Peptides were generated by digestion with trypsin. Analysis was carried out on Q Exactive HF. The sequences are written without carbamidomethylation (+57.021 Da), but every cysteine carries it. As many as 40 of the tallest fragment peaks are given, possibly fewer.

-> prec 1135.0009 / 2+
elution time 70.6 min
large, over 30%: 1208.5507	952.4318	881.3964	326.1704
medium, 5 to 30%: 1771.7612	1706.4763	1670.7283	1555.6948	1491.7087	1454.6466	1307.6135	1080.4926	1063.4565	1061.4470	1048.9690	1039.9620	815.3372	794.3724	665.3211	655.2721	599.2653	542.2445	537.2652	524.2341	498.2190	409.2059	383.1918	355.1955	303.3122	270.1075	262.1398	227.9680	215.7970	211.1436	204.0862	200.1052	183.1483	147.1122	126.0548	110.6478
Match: GDPLDTDTM(ox)VGAQASEQQFDK 0.99
Molecular formula: C93H145N25O39S; Intensity explained: 88%; Bond coverage: 18 of 20; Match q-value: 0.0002; Measured neutral mass: 2267.987 Da
Peak identities: 147.11: y1; 183.15: int PL-28; 211.14: int PL; 262.14: y2; 270.11: b3; 326.17: int DPL; 355.20: a4; 383.19: b4; 409.21: y3; 498.22: b5; 537.27: y4; 542.24: int PLDTD; 599.27: b6; 665.32: y5; 794.37: y6; 815.34: b8; 881.40: y7; 952.43: y8; 1039.96: y19-18^2; 1048.97: y19^2; 1061.45: b10; 1063.46: y9-17; 1080.49: y9; 1208.55: y11; 1307.61: y12; 1454.65: y13; 1491.71: y14-64; 1555.69: y14; 1670.73: y15; 1771.76: y16